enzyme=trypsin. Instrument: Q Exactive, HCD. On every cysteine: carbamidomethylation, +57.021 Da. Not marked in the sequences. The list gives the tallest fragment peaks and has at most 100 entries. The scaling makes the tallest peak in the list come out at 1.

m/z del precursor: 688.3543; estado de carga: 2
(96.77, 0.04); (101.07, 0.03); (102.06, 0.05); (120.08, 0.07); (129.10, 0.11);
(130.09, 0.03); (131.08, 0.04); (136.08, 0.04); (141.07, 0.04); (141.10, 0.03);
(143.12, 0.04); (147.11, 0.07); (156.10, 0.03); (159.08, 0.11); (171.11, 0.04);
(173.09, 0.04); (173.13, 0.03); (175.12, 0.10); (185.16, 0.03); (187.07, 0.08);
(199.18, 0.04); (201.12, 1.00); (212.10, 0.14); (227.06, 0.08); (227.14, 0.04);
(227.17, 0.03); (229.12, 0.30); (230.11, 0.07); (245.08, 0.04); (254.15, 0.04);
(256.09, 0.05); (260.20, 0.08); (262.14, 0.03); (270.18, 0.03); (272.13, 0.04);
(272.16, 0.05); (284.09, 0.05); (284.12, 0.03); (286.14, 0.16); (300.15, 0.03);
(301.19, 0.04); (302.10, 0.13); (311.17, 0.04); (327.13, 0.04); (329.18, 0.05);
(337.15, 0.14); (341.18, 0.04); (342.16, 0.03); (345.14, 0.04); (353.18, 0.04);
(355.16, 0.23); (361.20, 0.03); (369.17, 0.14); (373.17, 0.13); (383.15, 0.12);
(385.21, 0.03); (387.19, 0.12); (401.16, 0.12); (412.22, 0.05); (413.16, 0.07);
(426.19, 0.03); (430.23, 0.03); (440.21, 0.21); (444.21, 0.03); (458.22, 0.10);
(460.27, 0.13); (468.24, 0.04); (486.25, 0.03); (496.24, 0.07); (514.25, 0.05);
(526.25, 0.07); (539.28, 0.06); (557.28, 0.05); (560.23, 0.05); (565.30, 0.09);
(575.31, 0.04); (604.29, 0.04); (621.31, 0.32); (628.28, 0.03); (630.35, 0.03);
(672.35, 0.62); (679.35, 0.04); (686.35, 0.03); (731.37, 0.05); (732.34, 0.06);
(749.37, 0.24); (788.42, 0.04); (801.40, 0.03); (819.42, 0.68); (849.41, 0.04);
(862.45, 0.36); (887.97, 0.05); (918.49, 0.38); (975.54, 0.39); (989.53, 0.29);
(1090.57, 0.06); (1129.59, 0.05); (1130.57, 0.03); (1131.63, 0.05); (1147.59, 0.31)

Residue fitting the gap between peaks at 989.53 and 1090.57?
Gap of 101.04 observed, consistent with residue mass 101.05 for threonine (T).

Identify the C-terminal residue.
Lysine, symbol K.

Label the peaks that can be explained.
* 147.11 = y(1)
* 260.20 = y(2)
* 460.27 = y(4)
* 672.35 = y(6)
* 819.42 = y(7)
* 918.49 = y(8)
* 989.53 = y(9)
* 1090.57 = y(10)
* 1147.59 = y(11)
* 229.12 = b(2)
* 286.14 = b(3)
* 387.19 = b(4)
* 458.22 = b(5)
* 801.40 = b(8)
* 129.10 = y(1)-H2O
* 130.09 = y(1)-NH3
* 1129.59 = y(11)-H2O
* 1130.57 = y(11)-NH3
* 565.30 = y(11)-H2O++
* 369.17 = b(4)-H2O
* 440.21 = b(5)-H2O
* 539.28 = b(6)-H2O
* 686.35 = b(7)-H2O
* 201.12 = a(2)
* 679.35 = p-H2O++
* 131.08 = internal-GT-CO
* 141.07 = internal-GT-H2O
* 143.12 = internal-IG-CO
* 159.08 = internal-GT
* 171.11 = internal-IG
* 173.09 = internal-TA
* 187.07 = internal-DA
* 212.10 = internal-GTA-H2O
* 230.11 = internal-GTA
* 284.12 = internal-PDA
* 329.18 = internal-GTAV
* 413.16 = internal-PDAE
* 526.25 = internal-PDAEL
* 102.06 = imm E
* 120.08 = imm F

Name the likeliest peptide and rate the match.
DIGTAVFPDAELK
Match confidence: 99%

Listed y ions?
y1, y2, y4, y6, y7, y8, y9, y10 and y11.

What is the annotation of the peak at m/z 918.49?
That peak, m/z 918.49, is y(8): the last 8 residues (VFPDAELK), charge 1+.

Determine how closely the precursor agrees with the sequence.
From the calculated m/z, 688.3588, an error of -6.6 ppm follows.